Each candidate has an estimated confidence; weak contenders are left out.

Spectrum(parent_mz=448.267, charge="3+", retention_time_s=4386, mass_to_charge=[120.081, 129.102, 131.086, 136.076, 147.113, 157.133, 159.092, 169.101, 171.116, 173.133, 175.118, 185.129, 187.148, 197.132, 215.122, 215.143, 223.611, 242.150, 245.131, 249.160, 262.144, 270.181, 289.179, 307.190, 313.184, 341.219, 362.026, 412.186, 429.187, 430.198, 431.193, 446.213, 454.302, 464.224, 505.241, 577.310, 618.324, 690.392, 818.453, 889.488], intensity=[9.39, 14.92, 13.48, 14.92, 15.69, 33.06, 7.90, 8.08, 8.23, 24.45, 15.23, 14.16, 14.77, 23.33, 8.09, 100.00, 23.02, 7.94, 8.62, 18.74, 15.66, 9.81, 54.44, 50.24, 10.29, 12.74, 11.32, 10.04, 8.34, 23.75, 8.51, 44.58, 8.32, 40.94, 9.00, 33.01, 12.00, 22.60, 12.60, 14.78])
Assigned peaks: 175.118: y1 +R; 464.224: y3 +W[Oxidation]S; 577.310: y4 +I; 690.392: y5 +L; 818.453: y6 +Q; 889.488: y7 +A; 185.129: b2 +AL; 242.150: b3 +G; 341.219: b4 +V; 454.302: b5 +L; 446.213: y3-H2O; 223.611: y3-H2O^2+; 157.133: a2; 270.181: int(LGV); 313.184: int(LAQ); 159.092: W immonium
Candidate peptides:
  ALGVLAQLIW[Oxidation]SR | moderate
Precursor neutral mass: 1341.779 Da

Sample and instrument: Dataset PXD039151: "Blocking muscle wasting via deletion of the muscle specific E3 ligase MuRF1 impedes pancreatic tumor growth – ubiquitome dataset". Source species: Mus musculus. Sample details: material: tibialis anterior muscle (pooled); extract: diGly (K-ε-GG) ubiquitin remnant peptide enrichment. Proteins were digested with trypsin. Fragmentation by HCD; spectra measured on Orbitrap Fusion Lumos.